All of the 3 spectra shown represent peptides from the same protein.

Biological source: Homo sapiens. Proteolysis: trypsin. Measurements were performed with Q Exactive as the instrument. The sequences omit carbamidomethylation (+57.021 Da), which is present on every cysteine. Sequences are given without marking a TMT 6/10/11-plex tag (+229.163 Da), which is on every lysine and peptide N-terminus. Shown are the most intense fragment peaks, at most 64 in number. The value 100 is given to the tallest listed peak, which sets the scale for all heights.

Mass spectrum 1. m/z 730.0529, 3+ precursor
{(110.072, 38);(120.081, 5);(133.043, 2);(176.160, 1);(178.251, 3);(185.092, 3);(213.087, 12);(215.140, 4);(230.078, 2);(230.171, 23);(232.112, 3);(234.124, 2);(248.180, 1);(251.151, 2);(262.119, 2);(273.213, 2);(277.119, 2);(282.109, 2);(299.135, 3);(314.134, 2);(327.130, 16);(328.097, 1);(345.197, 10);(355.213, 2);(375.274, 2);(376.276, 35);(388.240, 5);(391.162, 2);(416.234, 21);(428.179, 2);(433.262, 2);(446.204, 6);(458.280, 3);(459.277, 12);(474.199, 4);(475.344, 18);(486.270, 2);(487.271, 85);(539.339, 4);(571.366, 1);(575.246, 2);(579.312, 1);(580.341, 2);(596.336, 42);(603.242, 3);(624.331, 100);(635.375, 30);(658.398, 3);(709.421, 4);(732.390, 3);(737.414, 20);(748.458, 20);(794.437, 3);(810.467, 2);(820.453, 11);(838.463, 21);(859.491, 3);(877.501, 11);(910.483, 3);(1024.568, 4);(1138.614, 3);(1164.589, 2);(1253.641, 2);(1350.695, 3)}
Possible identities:
- DAAHITPDNFELCVK, probability 99%
Labelled peaks:
- 110.07: imm H
- 120.08: imm F
- 133.04: imm C(cam)
- 185.09: PD-CO internal
- 213.09: PD internal
- 215.14: IT internal
- 230.08: DN internal
- 230.17: tag ion
- 234.12: NF-CO internal
- 251.15: HI internal
- 262.12: NF internal
- 277.12: FE internal
- 314.13: TPD internal
- 327.13: PDN internal
- 345.20: b(1)
- 376.28: y(1)
- 388.24: a(2)
- 391.16: NFE internal
- 416.23: b(2)
- 428.18: TPDN internal
- 459.28: a(3)
- 474.20: PDNF internal
- 475.34: y(2)
- 487.27: b(3)
- 596.34: a(4)
- 603.24: PDNFE internal
- 624.33: b(4)
- 635.38: y(3)
- 709.42: a(5)
- 737.41: b(5)
- 748.46: y(4)
- 810.47: a(6)
- 820.45: b(6)-H2O
- 838.46: b(6)
- 859.49: y(5)-H2O
- 877.50: y(5)
- 1024.57: y(6)
- 1138.61: y(7)
- 1164.59: b(9)
- 1253.64: y(8)
- 1350.70: y(9)

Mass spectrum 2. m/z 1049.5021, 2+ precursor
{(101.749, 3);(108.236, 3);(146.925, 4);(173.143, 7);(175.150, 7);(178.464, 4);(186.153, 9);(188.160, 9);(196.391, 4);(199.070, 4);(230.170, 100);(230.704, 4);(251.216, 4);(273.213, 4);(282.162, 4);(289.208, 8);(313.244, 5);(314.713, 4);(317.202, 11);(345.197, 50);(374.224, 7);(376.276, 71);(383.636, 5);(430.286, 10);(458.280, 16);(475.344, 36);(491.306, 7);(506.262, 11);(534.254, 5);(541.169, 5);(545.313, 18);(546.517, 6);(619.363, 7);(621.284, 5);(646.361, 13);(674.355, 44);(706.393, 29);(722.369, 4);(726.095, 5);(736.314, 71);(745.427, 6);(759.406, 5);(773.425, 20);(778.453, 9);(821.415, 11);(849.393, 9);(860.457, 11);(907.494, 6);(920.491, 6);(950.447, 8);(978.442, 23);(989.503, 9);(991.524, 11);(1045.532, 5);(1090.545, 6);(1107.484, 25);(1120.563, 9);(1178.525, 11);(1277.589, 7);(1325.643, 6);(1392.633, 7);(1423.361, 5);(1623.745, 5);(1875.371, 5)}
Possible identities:
- SGCSDLEEAVDSGADK, probability 99%
Labelled peaks:
- 230.17: tag ion
- 289.21: a(1)
- 317.20: b(1)
- 374.22: b(2)
- 376.28: y(1)
- 491.31: y(2)
- 506.26: a(3)
- 534.25: b(3)
- 545.31: y(3)-NH3
- 619.36: y(4)
- 621.28: b(4)
- 706.39: y(5)
- 736.31: b(5)
- 821.42: y(6)
- 849.39: b(6)
- 920.49: y(7)
- 950.45: a(7)
- 978.44: b(7)
- 991.52: y(8)
- 1107.48: b(8)
- 1120.56: y(9)
- 1178.53: b(9)
- 1277.59: b(10)

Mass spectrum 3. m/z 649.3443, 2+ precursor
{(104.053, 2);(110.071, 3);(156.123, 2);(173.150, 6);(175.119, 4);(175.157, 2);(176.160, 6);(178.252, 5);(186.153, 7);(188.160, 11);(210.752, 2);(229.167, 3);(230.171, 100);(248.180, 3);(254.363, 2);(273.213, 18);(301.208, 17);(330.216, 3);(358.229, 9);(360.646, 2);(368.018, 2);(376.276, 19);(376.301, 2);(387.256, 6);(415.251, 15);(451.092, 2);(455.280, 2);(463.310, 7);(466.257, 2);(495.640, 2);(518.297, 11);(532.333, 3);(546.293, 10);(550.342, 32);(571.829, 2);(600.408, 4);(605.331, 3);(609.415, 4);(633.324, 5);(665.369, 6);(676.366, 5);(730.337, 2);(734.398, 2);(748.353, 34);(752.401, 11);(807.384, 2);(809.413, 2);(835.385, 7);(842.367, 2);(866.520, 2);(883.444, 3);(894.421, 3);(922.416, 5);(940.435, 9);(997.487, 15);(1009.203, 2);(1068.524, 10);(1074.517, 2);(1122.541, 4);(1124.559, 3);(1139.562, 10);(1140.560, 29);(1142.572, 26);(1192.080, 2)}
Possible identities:
- AGGMSDSSK, probability 99%
Labelled peaks:
- 104.05: imm M
- 230.17: tag ion
- 273.21: a(1)
- 301.21: b(1)
- 358.23: b(2)
- 376.28: y(1)
- 387.26: a(3)
- 415.25: b(3)
- 463.31: y(2)
- 518.30: a(4)
- 532.33: y(3)-H2O
- 546.29: b(4)
- 550.34: y(3)
- 605.33: a(5)
- 633.32: b(5)
- 665.37: y(4)
- 730.34: b(6)-H2O
- 734.40: y(5)-H2O
- 748.35: b(6)
- 752.40: y(5)
- 807.38: a(7)
- 835.39: b(7)
- 883.44: y(6)
- 894.42: a(8)
- 922.42: b(8)
- 997.49: y(8)

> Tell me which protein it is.
Golgi-specific brefeldin A-resistance guanine nucleotide exchange factor 1 (GBF1, Q92538).